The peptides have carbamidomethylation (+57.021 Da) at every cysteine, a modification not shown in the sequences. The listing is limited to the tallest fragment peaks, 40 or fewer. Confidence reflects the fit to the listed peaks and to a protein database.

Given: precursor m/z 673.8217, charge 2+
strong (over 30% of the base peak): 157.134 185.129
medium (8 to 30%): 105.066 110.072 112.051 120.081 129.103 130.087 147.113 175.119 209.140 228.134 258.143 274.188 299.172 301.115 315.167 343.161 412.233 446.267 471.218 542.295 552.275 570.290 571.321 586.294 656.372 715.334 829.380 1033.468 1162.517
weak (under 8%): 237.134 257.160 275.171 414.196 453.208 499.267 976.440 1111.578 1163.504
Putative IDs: {"AIEGFNQ(deam)SSHQK": "95%"}
Molecular formula: C57H87N17O21
Calculated monoisotopic mass: 1345.6262 Da
Error: +1.9 ppm
Backbone bonds with an ion: 10 of 11
Protein match: UDP-N-acetylhexosamine pyrophosphorylase (UAP1, Q16222)
Position in protein: 52-63
Precursor neutral mass: 1345.629 Da
Peaks accounted for:
110.072: immonium H
120.081: immonium F
129.103: y1-H2O
130.087: y1-NH3
147.113: y1
157.134: a2
185.129: b2
257.160: y2-H2O
258.143: y2-NH3
275.171: y2
412.233: y3
499.267: y4
586.294: y5
715.334: y6
829.380: y7
976.440: y8
1033.468: y9
1162.517: y10

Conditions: Source organism: Homo sapiens. Conditions of this sample: material: cell line; strain: HEYA8. The digesting enzyme was trypsin. Ion dissociation was performed by HCD.